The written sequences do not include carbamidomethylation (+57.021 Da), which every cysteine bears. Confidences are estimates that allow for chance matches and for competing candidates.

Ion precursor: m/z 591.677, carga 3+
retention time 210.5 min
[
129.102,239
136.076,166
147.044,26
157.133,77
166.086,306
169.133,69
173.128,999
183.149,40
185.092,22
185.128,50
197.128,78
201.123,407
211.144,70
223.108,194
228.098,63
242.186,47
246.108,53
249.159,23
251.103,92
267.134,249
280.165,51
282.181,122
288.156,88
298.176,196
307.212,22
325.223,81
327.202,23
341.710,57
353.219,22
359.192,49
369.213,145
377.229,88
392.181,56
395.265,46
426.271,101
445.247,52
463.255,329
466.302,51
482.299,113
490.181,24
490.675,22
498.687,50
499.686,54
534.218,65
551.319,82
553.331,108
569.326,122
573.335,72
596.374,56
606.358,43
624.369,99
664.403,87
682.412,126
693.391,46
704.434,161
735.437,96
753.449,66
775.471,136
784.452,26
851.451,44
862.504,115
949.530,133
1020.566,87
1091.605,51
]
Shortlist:
1) TVSPLALAASSAIKPVTF: 99%
Mods: none
Explained intensity: 75%
Backbone bonds with an ion: 12 of 17
Peptide ends: one end was not made by the enzyme
Residues the ladder does not order: T1-V2, P4-A6, I13-K14, P15-V16
Fragment annotation:
  166.086 y1
  267.134 y2
  463.255 y4
  704.434 y6
  775.471 y7
  862.504 y8
  949.530 y9
  1020.566 y10
  1091.605 y11
  201.123 b2
  288.156 b3
  569.326 b6
  682.412 b7
  753.449 b8
  445.247 y4-H2O
  573.335 y5-H2O
  551.319 b6-H2O
  664.403 b7-H2O
  735.437 b8-H2O
  173.128 a2
  157.133 internal-LA-CO
  169.133 internal-PV-CO
  183.149 internal-PL-CO
  185.092 internal-SP
  185.128 internal-LA
  197.128 internal-PV
  211.144 internal-PL
  228.098 internal-ASS-H2O
  242.186 internal-IK
  246.108 internal-ASS
  280.165 internal-SPL-H2O
  282.181 internal-PLA
  298.176 internal-SPL
  325.223 internal-KPV
  327.202 internal-ALAA
  359.192 internal-SSAI
  369.213 internal-SPLA
  395.265 internal-PLAL
  426.271 internal-KPVT
  466.302 internal-PLALA

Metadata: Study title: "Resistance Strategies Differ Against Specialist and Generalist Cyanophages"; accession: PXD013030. The digest was prepared with trypsin. Run on Q Exactive, fragmented with HCD.